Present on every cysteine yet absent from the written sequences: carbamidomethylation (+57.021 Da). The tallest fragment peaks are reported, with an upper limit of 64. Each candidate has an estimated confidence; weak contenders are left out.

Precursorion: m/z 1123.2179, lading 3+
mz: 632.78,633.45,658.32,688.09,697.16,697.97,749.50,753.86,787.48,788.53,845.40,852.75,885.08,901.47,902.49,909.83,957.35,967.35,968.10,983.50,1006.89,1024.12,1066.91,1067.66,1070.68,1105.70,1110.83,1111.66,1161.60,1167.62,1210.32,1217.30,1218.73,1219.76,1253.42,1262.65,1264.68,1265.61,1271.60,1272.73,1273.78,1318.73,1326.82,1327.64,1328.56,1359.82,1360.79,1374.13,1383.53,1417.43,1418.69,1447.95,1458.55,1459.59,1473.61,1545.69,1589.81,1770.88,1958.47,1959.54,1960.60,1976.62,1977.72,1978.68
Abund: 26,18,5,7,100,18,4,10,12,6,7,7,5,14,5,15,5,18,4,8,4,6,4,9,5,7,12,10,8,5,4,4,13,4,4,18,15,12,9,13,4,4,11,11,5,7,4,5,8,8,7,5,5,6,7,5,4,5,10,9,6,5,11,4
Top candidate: [Acetyl]-ADSASELESDTSSIDGGPTLKPPSPAAVEQLQK - very strong
Modified residues: acetylation on the N-terminus | Molecular formula: C142H231N37O57 | Calculated monoisotopic mass: 3366.6315 Da | Precursor error: +0.1 ppm | Matched intensity: 49% | Precursor neutral mass: 3366.632 Da | Order not shown by the fragments: A1-S5, S12-I14, P18-T19, P25-K33
Marked peaks: 983.50 y9, 1070.68 y10, 1167.62 y11, 1264.68 y12, 632.78 y12(2+), 697.16 y13(2+), 753.86 y14(2+), 852.75 y16(2+), 909.83 y18(2+), 967.35 y19(2+), 1110.83 y22(2+), 1161.60 y23(2+), 1218.73 y24(2+), 1262.65 y25(2+), 1326.82 y26(2+), 1383.53 y27(2+), 1447.95 y28(2+), 845.40 b8, 1265.61 y12 isotope

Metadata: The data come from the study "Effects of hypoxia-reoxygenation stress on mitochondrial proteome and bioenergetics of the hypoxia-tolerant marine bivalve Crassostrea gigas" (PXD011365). The sample is from Magallana gigas. The sample: material: gill mitochondria; extract: phosphoprotein-enriched mitochondrial proteins. For digestion, trypsin was used. Precursors were fragmented using CID. Low-resolution MS/MS; allow 0.5 m/z on fragment masses.